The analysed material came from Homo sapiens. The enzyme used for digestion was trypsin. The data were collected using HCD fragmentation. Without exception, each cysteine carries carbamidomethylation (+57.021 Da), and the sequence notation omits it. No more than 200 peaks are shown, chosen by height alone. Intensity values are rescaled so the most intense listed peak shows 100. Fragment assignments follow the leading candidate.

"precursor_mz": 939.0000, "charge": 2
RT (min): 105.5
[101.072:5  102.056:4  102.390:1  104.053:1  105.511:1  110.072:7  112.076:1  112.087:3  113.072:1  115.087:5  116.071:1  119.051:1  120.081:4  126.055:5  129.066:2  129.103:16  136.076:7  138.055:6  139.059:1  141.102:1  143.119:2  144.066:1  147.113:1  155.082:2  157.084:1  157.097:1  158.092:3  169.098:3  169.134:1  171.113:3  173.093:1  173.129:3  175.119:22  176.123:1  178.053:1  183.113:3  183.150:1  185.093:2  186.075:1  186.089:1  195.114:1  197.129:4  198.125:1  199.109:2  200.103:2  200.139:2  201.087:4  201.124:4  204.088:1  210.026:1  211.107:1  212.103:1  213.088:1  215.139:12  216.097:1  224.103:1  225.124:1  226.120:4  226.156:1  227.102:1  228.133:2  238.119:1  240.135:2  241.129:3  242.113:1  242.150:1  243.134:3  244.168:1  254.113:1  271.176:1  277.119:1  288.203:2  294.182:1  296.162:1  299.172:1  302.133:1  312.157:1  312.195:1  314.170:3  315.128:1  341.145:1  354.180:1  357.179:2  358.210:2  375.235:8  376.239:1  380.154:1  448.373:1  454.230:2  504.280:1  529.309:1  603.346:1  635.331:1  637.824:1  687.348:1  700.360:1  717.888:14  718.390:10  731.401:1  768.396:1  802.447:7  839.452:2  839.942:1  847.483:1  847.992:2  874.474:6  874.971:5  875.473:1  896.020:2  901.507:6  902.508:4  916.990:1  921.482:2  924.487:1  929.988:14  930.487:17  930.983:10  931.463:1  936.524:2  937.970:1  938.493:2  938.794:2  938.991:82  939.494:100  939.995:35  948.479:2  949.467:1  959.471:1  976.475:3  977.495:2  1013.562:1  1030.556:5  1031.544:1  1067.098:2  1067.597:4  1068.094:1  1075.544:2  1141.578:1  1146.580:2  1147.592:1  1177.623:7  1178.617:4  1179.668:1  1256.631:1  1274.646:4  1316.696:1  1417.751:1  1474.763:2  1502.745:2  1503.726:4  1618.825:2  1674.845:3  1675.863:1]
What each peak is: {"101.072": "Imm-Q", "102.056": "a1", "112.087": "Imm-R-NH3", "120.081": "Imm-F", "143.119": "internal-VA-CO", "158.092": "y1-NH3", "171.113": "internal-VA", "173.093": "internal-AE-CO", "173.129": "internal-SL-CO", "175.119": "y1", "176.123": "y1 M+1", "183.113": "internal-SL-H2O", "200.103": "internal-AQ", "200.139": "internal-QV-CO", "201.087": "internal-AE", "201.124": "internal-SL", "215.139": "a2", "225.124": "b2-H2O", "228.133": "internal-QV", "243.134": "b2", "271.176": "y2-NH3", "277.119": "internal-FE", "288.203": "y2", "296.162": "b3-H2O", "299.172": "internal-VAQ", "302.133": "internal-AET", "314.170": "b3", "357.179": "internal-QVE", "358.210": "y3-NH3", "375.235": "y3", "376.239": "y3 M+1", "504.280": "y4", "603.346": "y5", "637.824": "b11 2+", "687.348": "b12 2+", "700.360": "b6", "717.888": "y12 2+", "718.390": "y12 2+ M+1", "731.401": "y6", "802.447": "y7", "874.474": "y15 2+", "874.971": "y15 2+ M+1", "875.473": "y15 2+ M+2", "901.507": "y8", "902.508": "y8 M+1", "929.988": "precursor-H2O 2+", "930.487": "precursor-H2O 2+ M+1", "930.983": "precursor-H2O 2+ M+2", "938.991": "precursor 2+", "939.494": "precursor 2+ M+1", "939.995": "precursor 2+ M+2", "948.479": "a8", "976.475": "b8", "1030.556": "y9", "1075.544": "b9", "1146.580": "b10", "1147.592": "b10 M+1", "1177.623": "y10", "1178.617": "y10 M+1", "1256.631": "b11-H2O", "1274.646": "b11", "1316.696": "y11-NH3", "1417.751": "y12-NH3", "1474.763": "a13", "1502.745": "b13"}
Top hit: EIAETRFEVAQVESLR
Reliability: 90%
Monoisotopic mass: 1875.9690 Da
Error: +8.7 ppm
Cleavages seen: 14 of 15
Organism: Homo sapiens